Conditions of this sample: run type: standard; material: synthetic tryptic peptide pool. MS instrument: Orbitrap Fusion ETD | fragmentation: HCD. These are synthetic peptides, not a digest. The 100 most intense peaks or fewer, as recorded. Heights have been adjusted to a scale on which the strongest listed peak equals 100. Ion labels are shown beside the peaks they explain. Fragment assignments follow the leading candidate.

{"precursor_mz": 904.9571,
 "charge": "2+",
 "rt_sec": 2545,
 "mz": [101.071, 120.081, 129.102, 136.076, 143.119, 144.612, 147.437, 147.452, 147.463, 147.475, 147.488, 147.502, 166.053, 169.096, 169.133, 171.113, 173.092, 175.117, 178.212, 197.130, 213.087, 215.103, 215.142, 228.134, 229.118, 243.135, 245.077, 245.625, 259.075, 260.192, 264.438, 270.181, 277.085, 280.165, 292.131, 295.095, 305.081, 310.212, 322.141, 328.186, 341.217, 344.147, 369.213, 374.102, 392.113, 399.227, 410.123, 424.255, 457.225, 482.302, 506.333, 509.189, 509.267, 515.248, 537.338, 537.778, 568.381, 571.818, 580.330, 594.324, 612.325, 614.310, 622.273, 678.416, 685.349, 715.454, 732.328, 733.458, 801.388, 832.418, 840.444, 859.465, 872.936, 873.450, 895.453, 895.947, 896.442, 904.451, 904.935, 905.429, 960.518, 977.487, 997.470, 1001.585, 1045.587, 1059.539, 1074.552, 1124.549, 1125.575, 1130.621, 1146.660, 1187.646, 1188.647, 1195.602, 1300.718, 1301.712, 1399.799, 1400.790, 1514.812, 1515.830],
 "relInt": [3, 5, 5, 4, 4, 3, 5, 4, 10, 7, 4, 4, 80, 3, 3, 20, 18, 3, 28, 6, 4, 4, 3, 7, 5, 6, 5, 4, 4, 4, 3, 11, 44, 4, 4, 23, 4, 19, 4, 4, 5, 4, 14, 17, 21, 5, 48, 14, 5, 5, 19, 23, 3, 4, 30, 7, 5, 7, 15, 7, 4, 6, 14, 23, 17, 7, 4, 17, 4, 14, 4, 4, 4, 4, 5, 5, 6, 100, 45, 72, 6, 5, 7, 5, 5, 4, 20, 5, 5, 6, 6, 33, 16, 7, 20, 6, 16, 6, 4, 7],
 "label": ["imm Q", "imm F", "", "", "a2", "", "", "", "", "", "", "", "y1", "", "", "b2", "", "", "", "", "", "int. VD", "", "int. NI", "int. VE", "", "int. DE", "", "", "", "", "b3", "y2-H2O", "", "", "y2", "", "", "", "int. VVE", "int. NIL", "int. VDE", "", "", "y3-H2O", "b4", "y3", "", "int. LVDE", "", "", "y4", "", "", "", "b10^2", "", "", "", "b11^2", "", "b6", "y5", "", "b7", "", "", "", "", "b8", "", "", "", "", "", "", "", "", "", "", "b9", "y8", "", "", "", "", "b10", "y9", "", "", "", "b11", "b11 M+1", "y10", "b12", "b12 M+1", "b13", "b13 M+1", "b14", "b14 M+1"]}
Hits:
* AVVESQAFKNILVDEM[+15.9949] [99%]
Theoretical neutral mass: 1807.9026 Da
Precursor mass error: -1.6 ppm
Backbone bonds with an ion: 13 of 15
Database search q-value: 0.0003
Neutral mass: 1807.900 Da
Peptide ends: one end was not made by the enzyme
Order not shown by the fragments: A1-V2, S5-Q6